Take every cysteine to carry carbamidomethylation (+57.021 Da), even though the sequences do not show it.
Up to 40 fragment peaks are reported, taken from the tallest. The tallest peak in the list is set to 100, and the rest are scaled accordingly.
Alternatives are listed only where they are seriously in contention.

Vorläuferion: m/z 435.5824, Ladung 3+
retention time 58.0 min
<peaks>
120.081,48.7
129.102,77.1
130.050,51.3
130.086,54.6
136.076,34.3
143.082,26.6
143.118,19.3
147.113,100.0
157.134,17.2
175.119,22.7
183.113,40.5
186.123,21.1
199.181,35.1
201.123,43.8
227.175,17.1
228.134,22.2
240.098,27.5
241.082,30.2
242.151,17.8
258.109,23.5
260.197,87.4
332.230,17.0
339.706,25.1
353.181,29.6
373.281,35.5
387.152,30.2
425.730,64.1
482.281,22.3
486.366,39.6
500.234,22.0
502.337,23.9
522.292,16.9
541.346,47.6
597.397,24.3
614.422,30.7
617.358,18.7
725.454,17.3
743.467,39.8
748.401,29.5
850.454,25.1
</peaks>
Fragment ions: y1 +R at 175.119, y3++ +VP at 186.123, y5 +GL at 541.346, y6++ +H at 339.706, y8 +N[Deamidated]G at 850.454, y8++ at 425.730, a2 at 201.123
Best match: EVLLN[Deamidated]GHGLVPR (95%)
Modifications: deamidation on N5
Chemical formula: C58H97N17O17
Precursor error: +0.4 ppm
Intensity explained: 18%
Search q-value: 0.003
Order taken from the database: E1-L4, N5-G6, G8-L9, V10-P11

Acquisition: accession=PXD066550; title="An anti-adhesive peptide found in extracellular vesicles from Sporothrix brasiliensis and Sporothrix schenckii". The sample material stems from Sporothrix sp. The protein sample was treated with trypsin for digestion. Instrument: Orbitrap Exploris 480, HCD.